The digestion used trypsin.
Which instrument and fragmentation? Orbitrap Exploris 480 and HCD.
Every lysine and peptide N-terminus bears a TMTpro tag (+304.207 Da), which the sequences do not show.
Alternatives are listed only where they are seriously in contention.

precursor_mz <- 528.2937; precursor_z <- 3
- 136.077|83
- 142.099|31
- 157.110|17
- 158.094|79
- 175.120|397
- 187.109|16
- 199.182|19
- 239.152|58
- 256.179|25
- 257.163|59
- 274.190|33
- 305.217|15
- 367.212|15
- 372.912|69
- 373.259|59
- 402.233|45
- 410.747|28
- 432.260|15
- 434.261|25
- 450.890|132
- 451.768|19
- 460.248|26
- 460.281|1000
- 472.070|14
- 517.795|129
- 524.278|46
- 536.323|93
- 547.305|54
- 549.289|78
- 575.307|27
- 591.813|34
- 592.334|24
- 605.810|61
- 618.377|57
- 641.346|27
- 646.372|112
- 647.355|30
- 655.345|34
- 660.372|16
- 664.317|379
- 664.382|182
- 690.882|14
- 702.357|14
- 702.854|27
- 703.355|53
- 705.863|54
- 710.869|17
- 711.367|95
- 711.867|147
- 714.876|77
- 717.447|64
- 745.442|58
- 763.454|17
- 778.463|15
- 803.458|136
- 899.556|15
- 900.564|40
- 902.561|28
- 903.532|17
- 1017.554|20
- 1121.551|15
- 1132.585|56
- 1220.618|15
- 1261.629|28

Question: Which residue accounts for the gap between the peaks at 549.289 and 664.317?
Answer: Subtraction gives 115.028, which matches the residue mass of aspartate (D) (115.027).

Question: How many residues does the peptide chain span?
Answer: It contains 10 residues.

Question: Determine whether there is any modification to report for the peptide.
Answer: None.

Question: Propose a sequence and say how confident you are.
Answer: EDDVRQYVVR [99%]

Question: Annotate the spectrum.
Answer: 175.120 = y1+, 274.190 = y2+, 373.259 = y3+, 536.323 = y4+, 664.382 = y5+, 410.747 = y6++, 460.281 = y7++, 517.795 = y8++, 575.307 = y9++, 434.261 = b1+, 549.289 = b2+, 664.317 = b3+, 460.248 = b5++, 524.278 = b6++, 605.810 = b7++, 655.345 = b8++, 157.110 = y1-H2O+, 158.094 = y1-NH3+, 256.179 = y2-H2O+, 257.163 = y2-NH3+, 647.355 = y5-NH3+, 803.458 = y6-NH3+, 402.233 = y6-NH3++, 451.768 = y7-NH3++, 1017.554 = y8-NH3+, 1132.585 = y9-NH3+, 547.305 = internal-VRQY, 136.077 = immonium Y, 305.217 = intact tag

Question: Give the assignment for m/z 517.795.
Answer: m/z 517.795: y8++, the last 8 residues (DVRQYVVR), charge 2+.

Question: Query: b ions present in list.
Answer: b1, b2, b3, b5, b6, b7 and b8.

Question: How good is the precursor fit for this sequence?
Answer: Error in ppm: +9.9 (calculated m/z 528.2885).

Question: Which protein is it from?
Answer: Small ribosomal subunit protein eS6 (Rps6, P62754), residues 150 to 159.